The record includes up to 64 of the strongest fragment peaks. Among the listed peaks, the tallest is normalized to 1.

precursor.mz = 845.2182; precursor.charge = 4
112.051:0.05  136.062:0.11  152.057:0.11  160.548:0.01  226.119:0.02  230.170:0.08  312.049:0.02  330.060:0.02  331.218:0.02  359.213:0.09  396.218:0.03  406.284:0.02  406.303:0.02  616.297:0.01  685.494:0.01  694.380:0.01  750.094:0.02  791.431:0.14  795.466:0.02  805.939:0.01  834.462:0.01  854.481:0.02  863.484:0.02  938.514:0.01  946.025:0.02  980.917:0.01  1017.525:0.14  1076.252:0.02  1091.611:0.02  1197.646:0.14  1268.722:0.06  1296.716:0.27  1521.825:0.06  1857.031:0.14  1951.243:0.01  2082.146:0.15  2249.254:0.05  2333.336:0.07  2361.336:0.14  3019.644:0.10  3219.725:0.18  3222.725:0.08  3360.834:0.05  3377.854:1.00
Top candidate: (+229.16)-EPC(+57.02)HSK(+229.16)VPQPGNTK(+229.16)IPEPGC(+57.02)TK(+229.16) [strong, 90%]
Chemical formula: C136[13C]16H249N35[15N]4O42S2 | Calculated mass: 3376.8407 Da | Precursor error: +0.9 ppm | Explained intensity: 75% | Bond coverage: 9 of 21 | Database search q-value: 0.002 | Precursor neutral mass: 3376.844 Da | Order not fixed by the main ion series: P2-C3, H4-K6, P8-Q9, P10-K14, P16-E17, G19-K22
What each peak is:
112.051:0.05 [unknown]  136.062:0.11 [unknown]  152.057:0.11 [unknown]  160.548:0.01 [unknown]  226.119:0.02 [int(PQ)]  230.170:0.08 [tag ion]  312.049:0.02 [unknown]  330.060:0.02 [unknown]  331.218:0.02 [a1]  359.213:0.09 [b1]  396.218:0.03 [y5++]  406.284:0.02 [unknown]  406.303:0.02 [unknown]  616.297:0.01 [b3]  685.494:0.01 [unknown]  694.380:0.01 [y4]  750.094:0.02 [b14+++]  791.431:0.14 [y5]  795.466:0.02 [unknown]  805.939:0.01 [unknown]  834.462:0.01 [unknown]  854.481:0.02 [unknown]  863.484:0.02 [unknown]  938.514:0.01 [int(PC(+57.02)HSK(+229.16)V)]  946.025:0.02 [unknown]  980.917:0.01 [unknown]  1017.525:0.14 [y7]  1076.252:0.02 [unknown]  1091.611:0.02 [unknown]  1197.646:0.14 [b6]  1268.722:0.06 [a7]  1296.716:0.27 [b7]  1521.825:0.06 [b9]  1857.031:0.14 [y13]  1951.243:0.01 [unknown]  2082.146:0.15 [y15]  2249.254:0.05 [unknown]  2333.336:0.07 [a15]  2361.336:0.14 [b15]  3019.644:0.10 [y21]  3219.725:0.18 [unknown]  3222.725:0.08 [unknown]  3360.834:0.05 [unknown]  3377.854:1.00 [parent]

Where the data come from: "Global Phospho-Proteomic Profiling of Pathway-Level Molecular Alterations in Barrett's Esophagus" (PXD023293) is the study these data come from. The sample under study is from Homo sapiens. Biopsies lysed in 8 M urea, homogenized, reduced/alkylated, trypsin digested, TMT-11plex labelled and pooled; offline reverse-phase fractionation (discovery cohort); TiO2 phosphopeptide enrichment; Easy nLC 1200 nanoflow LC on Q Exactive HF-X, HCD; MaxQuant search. Sample details: material: esophageal biopsy; multiplexed: Barrett's esophagus, paired adjacent normal and non-Barrett's control biopsies. Peptides were produced with trypsin as the protease. Which instrument? Q Exactive HF-X. Fragment peaks have been charge-reduced to 1+ wherever their charge could be determined.